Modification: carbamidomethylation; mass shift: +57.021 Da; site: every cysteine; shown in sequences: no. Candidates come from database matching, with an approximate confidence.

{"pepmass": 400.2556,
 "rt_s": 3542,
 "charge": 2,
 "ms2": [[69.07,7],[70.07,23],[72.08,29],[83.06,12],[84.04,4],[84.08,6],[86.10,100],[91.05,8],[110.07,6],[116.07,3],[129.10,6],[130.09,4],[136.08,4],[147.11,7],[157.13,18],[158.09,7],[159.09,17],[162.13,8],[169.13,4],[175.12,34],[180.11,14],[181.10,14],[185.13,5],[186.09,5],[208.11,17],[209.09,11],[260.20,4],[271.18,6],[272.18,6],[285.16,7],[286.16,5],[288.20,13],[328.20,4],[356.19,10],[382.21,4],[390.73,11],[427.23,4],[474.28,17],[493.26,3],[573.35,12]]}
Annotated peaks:
* 86.10 = Imm-L/I
* 157.13 = a2
* 356.19 = AGLN internal
* 147.11 = y1
* 285.16 = GLN internal
* 84.08 = Imm-K-NH3
* 129.10 = y1-H2O
* 185.13 = b2
* 130.09 = y1-NH3
* 260.20 = y2
Sequences that fit:
1) IAGLNAIK (85%)
2) none of these (15%)
Modifications: none | Theoretical neutral mass: 798.4963 Da | Mass error: +0.4 ppm | Bond coverage: 3 of 7 | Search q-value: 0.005 | Observed mass: 798.497 Da | Residues the ladder does not order: I1-A2, G3-A6

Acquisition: Species of origin: Staphylococcus aureus. Conditions of this sample: strain: SA191REV (sequence type 239); material: cells; medium: LB. The proteins had been digested by trypsin. These spectra were measured on Q Exactive HF.